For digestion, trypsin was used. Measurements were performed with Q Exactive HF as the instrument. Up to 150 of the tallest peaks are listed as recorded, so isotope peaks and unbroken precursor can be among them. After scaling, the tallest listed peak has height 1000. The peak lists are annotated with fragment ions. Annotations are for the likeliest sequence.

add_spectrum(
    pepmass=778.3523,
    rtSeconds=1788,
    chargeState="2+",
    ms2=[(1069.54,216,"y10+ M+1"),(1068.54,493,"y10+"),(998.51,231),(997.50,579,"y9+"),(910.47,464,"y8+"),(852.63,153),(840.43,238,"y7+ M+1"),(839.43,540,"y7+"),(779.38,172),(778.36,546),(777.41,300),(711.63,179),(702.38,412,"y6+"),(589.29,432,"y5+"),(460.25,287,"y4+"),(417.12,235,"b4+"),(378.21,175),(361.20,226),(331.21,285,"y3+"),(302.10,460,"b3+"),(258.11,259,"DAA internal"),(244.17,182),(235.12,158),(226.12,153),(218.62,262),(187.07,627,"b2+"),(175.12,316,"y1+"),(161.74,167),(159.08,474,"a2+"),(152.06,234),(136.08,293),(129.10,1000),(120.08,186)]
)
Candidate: DADDAASAHIEEGVR, 0.99
Mods: none
Molecular formula: C62H98N20O27
Theoretical neutral mass: 1554.6910 Da
Explained intensity: 58%
Bonds covered: 12 of 14
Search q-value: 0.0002
Residues whose order the peaks leave open: D1-A2, G13-V14